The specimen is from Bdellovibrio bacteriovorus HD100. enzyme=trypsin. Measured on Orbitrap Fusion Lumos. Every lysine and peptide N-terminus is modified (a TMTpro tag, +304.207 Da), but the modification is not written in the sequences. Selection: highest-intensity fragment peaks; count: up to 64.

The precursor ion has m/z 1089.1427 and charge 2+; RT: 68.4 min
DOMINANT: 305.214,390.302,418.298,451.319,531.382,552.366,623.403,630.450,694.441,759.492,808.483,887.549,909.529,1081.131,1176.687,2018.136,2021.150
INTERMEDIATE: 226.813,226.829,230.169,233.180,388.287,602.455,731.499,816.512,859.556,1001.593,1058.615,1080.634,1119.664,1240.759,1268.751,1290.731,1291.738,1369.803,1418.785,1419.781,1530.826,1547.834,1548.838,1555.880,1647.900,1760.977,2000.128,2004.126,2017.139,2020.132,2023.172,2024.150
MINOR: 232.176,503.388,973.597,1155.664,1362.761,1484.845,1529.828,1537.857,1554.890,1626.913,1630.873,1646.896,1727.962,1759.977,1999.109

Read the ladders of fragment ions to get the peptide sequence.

The precursor ion (m/z 1089.1427, charge 2+) has a neutral mass of 2176.271 Da.

y series, C-terminal residue first, counted from water plus a proton (19.018):
y1 451.319: +432.301 = K(+304.21)
y2 552.366: +101.047 = T
y3 623.403: +71.037 = A
y4 694.441: +71.038 = A
y5 808.483: +114.042 = N
y6 909.529: +101.046 = T
y8 1119.664: +210.135 = tentatively L/I + P, order unknown
y9 1176.687: +57.023 = G
y10 1290.731: +114.044 = N
y? 1418.785: +128.054 = tentatively Q, or A + G, order unknown
y? 1547.834: +129.049 = E
y? 1646.896: +99.062 = V
y? 1759.977: +113.081 = L/I
Interval from the last y ion to the full peptide (MH+): 417.30 = L/I with the terminal +304.21

Start at 1.007 (a proton) and follow the b series from the N-terminus:
b1 418.298: +417.291 = L/I with the terminal +304.21
b2 531.382: +113.084 = L/I
b3 630.450: +99.068 = V
b4 759.492: +129.042 = E
b5 816.512: +57.020 = G
b6 887.549: +71.037 = A
b7 1001.593: +114.044 = N
b8 1058.615: +57.022 = G
b9 1155.664: +97.049 = P
b10 1268.751: +113.087 = L/I
b11 1369.803: +101.052 = T
b13 1554.890: +185.087 = tentatively A + N, or G + Q, order unknown
Interval from the last b ion to the full peptide (MH+ less H2O): 604.38 = a gap, not read here

This spectrum was matched to IIVEGANGPITNAATK, which has a computed mass of 2176.271 Da. The masses do not tell L from I, so that choice is not read from the ladders.

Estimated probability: 99%
Assignments:
y1 451.319
y2 552.366
y3 623.403
y4 694.441
y5 808.483
y6 909.529
y8 1119.664
y9 1176.687
y10 1290.731
y12 1418.785
y13 1547.834
y14 1646.896
y15 1759.977
b1 418.298
b2 531.382
b3 630.450
b4 759.492
b5 816.512
b6 887.549
b7 1001.593
b8 1058.615
b9 1155.664
b10 1268.751
b11 1369.803
b13 1554.890
y13-18 1529.828
b13-17 1537.857
a1 390.302
a2 503.388
a3 602.455
a4 731.499
a6 859.556
a7 973.597
a10 1240.759
parent-17^2+ 1080.634
cleaved tag 305.214
parent-17^2+ M+1 1081.131
y10 M+1 1291.738
y12 M+1 1419.781
y13 M+1 1548.838